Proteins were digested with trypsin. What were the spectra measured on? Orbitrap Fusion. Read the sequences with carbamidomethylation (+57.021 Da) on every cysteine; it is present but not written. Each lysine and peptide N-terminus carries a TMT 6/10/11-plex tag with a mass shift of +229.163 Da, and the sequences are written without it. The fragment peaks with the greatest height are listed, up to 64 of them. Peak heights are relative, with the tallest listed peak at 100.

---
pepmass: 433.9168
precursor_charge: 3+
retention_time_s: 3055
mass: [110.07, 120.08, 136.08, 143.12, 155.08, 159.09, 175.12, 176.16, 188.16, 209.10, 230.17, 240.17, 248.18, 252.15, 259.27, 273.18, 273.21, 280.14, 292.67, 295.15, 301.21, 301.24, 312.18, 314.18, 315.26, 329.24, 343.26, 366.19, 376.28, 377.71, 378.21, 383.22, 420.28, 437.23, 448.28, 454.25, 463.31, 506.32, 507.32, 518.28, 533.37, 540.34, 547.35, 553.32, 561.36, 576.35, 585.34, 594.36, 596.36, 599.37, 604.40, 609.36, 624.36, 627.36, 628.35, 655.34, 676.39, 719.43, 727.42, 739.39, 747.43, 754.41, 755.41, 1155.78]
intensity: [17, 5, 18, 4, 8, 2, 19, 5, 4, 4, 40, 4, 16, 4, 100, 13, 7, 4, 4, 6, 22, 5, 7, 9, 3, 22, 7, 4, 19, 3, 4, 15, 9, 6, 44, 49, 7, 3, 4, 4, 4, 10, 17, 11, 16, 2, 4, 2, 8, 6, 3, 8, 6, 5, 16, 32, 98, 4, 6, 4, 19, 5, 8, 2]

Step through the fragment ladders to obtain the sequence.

Precursor record: m/z 433.9168 | charge 3+ | neutral mass 1298.729 Da.

Beginning at water plus a proton (19.018), read the y ions from the C-terminus:
y1 175.12: +156.10 = R
y2 312.18: +137.06 = H
y3 383.22: +71.04 = A
y4 454.25: +71.03 = A
y5 553.32: +99.07 = V
y6 624.36: +71.04 = A
y7 739.39: +115.03 = D
From: last y ion; to: whole peptide (MH+); difference: 560.35 = an open gap

b series from the N-terminal end, starting value H+ (1.007):
b1 301.21: +300.20 = A with the terminal +229.16
b2 448.28: +147.07 = F
b3 561.36: +113.08 = L/I
b4 676.39: +115.03 = D
b5 747.43: +71.04 = A

Peptide matched to the spectrum: AFIDAVAAHR, computed mass 1298.730 Da. The masses do not tell L from I, so that choice is not read from the ladders.

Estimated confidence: 0.99
Marked peaks:
| m/z | ion |
|---|---|
| 110.07 | imm(H) |
| 120.08 | imm(F) |
| 175.12 | y1+ |
| 209.10 | AH internal |
| 230.17 | intact tag |
| 273.21 | a1+ |
| 280.14 | AAH internal |
| 295.15 | y2-NH3+ |
| 301.21 | b1+ |
| 312.18 | y2+ |
| 366.19 | y3-NH3+ |
| 383.22 | y3+ |
| 420.28 | a2+ |
| 437.23 | y4-NH3+ |
| 448.28 | b2+ |
| 454.25 | y4+ |
| 533.37 | a3+ |
| 553.32 | y5+ |
| 561.36 | b3+ |
| 624.36 | y6+ |
| 676.39 | b4+ |
| 719.43 | a5+ |
| 739.39 | y7+ |
| 747.43 | b5+ |